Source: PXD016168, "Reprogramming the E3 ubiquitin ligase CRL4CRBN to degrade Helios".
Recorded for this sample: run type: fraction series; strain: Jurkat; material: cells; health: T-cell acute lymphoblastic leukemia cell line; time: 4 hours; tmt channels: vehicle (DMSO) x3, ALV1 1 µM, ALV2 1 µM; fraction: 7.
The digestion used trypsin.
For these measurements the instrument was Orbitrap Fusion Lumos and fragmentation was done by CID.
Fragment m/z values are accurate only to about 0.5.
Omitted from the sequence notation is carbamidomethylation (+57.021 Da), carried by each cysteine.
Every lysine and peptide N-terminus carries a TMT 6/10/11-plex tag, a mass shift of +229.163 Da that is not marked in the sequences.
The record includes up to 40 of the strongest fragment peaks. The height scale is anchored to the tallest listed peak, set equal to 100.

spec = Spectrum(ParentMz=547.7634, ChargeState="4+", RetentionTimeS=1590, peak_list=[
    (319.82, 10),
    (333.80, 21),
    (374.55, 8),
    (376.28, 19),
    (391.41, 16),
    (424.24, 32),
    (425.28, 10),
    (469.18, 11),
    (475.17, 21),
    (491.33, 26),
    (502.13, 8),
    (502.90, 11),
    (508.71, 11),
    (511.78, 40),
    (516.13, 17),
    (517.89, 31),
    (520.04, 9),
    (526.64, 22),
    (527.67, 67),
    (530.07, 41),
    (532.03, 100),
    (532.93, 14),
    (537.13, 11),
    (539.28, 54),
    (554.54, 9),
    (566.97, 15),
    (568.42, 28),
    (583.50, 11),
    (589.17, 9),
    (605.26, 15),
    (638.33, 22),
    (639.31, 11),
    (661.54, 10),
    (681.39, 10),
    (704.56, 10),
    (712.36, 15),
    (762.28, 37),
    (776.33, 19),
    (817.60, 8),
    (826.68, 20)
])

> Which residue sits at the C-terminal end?
Lysine [K].

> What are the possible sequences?
  GHIEDCGHWTQM[Oxidation]DK	almost certain, 99%

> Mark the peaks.
ion	m/z
y3^2	319.82
b4^2	333.80
y1	376.28
b5^2	391.41
b2	424.24
b2 M+1	425.28
y2	491.33
b11^3	517.89
b3	537.13
b8^2	568.42
y12^3	589.17
y3	638.33
y3 M+1	639.31
b9^2	661.54
y9^2	704.56
y10^2	762.28
y11^2	826.68

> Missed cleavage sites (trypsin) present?
Zero missed sites.

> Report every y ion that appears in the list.
y1, y2, y3, y9, y10, y11 and y12.

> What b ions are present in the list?
b2, b3, b4, b5, b8, b9 and b11.